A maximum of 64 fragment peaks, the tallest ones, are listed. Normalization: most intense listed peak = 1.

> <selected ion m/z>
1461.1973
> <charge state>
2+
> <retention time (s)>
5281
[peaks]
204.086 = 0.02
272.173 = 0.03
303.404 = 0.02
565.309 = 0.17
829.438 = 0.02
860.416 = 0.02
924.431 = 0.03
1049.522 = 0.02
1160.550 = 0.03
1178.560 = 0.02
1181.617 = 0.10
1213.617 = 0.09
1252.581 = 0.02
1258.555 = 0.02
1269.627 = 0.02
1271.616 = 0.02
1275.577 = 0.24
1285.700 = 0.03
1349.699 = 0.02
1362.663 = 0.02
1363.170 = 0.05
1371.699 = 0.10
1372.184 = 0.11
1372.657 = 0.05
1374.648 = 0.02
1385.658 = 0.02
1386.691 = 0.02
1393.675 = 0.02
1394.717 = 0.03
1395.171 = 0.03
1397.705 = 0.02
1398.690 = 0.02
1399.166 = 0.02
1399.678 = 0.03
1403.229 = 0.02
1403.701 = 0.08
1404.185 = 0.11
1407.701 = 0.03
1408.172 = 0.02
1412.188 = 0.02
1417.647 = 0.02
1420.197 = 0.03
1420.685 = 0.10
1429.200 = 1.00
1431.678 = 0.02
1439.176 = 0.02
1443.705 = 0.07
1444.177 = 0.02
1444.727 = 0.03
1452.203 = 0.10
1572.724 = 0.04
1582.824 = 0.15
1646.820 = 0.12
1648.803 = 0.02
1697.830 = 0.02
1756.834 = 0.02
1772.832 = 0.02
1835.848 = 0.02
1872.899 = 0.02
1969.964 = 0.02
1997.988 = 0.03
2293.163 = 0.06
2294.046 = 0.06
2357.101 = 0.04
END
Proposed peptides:
- DQHDTFFLRDPAEALQLPM[+15.9949]DYVQR [highly likely]
Modifications: oxidation on M19 | Monoisotopic mass: 2920.3814 Da | Mass error: -0.5 ppm | Backbone bonds with an ion: 8 of 23 | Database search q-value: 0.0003 | Protein match: Phenylalanine--tRNA ligase alpha subunit (FARSA, Q9Y285) | Protein positions: 272-295 | Order not fixed by the main ion series: Q2-D4, T5-R9, P11-E13, A14-L15, Q16-L17, P18-D20, Y21-R24
Explained peaks: 1429.20: precursor-CH4SO++, 1275.58: b10+, 565.31: y4+, 1582.82: y14-CH4SO+, 1646.82: y14+, 1181.62: y20-CH4SO++, 1452.20: precursor-H2O++, 1371.70: y23-CH4SO++, 1213.62: y20++, 1403.70: y23++, 2357.10: b20+, 1572.72: b13+, 1395.17: y23-NH3++, 1997.99: b17+, 1160.55: b9+, 924.43: y7+, 1285.70: y11-CH4SO+, 1349.70: y11+, 1258.56: b10-NH3+, 1756.83: b15+

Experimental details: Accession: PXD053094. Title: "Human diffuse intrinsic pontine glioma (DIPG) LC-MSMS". The biological source of the sample is Homo sapiens. Conditions of this sample: material: anti-Flag immunoprecipitate from whole-cell lysate; extract: Flag affinity pull-down, SDS-PAGE gel bands. The enzyme used for digestion was trypsin. Mass spectrometer Q Exactive HF, fragmentation HCD.